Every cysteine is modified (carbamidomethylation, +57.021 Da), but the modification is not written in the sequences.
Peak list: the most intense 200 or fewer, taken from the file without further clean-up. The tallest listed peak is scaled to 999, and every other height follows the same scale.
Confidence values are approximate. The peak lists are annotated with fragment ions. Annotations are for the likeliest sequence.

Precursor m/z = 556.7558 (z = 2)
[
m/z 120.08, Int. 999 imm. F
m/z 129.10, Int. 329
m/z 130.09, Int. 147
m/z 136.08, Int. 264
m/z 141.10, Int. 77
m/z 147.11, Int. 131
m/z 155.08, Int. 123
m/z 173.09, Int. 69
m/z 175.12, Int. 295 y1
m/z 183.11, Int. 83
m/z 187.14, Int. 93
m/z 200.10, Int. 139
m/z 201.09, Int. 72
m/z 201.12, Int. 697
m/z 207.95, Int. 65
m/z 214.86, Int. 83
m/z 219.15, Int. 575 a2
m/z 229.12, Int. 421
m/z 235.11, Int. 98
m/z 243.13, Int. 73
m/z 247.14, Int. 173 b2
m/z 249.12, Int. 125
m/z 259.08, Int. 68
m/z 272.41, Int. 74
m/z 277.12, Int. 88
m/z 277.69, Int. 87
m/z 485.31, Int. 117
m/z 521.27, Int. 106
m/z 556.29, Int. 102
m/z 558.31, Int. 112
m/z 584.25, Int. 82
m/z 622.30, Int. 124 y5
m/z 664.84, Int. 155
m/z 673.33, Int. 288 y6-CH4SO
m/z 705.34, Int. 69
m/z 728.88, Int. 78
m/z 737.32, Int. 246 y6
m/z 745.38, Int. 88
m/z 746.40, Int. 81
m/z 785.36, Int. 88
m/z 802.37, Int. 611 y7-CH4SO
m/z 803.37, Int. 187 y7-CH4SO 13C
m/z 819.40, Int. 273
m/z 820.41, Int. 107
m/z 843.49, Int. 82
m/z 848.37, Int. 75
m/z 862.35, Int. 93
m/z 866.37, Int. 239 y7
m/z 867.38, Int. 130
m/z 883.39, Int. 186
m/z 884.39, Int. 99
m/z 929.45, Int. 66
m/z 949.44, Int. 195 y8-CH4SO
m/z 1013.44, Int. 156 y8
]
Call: VFEDNSM(+15.99)VR
Probability: 0.99
PTMs: oxidation on M7
Calculated monoisotopic mass: 1111.4968 Da
Precursor mass error: +0.2 ppm
Bonds covered: 5 of 8
Source protein: 4-hydroxy-4-methyl-2-oxoglutarate aldolase (rraA, Q1LNL1)
Protein positions: 50-58
Observed mass: 1111.497 Da
Order taken from the database: N5-V8

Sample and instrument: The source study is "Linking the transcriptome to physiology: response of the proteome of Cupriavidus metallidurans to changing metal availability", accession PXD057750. Sample: Cupriavidus metallidurans CH34. Experimental condition: medium: Tris-buffered mineral salt medium with sodium gluconate. Proteolysis: trypsin. These are HCD spectra acquired on Orbitrap Exploris 480.